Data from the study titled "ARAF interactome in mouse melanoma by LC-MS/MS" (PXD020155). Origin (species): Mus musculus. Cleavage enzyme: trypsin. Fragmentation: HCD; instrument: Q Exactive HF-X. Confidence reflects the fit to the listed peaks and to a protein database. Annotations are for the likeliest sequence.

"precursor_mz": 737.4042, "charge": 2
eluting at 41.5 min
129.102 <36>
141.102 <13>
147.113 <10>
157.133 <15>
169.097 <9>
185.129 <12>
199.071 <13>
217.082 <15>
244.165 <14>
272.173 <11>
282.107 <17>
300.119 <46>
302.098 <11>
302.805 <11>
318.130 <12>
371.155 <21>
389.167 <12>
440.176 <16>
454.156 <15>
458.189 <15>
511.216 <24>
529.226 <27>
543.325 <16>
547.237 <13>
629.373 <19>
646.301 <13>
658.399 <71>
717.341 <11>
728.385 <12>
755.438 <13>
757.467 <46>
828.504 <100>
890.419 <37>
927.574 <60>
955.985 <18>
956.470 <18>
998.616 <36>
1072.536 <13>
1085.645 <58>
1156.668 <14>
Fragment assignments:
147.113 → y_1+
658.399 → y_6+
757.467 → y_7+
828.504 → y_8+
927.574 → y_9+
998.616 → y_10+
1085.645 → y_11+
543.325 → y_11++
629.373 → y_13++
217.082 → b_2+
318.130 → b_3+
389.167 → b_4+
547.237 → b_6+
646.301 → b_7+
717.341 → b_8+
129.102 → y_1-H2O+
199.071 → b_2-H2O+
300.119 → b_3-H2O+
371.155 → b_4-H2O+
458.189 → b_5-H2O+
529.226 → b_6-H2O+
Ranked matches:
#1 DTTASAVAVGLRQGK, probability 99%
Mods: none; Chemical formula: C61H108N20O22; Matched intensity: 69%; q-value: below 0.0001; Species: Mus musculus; Measured neutral mass: 1472.794 Da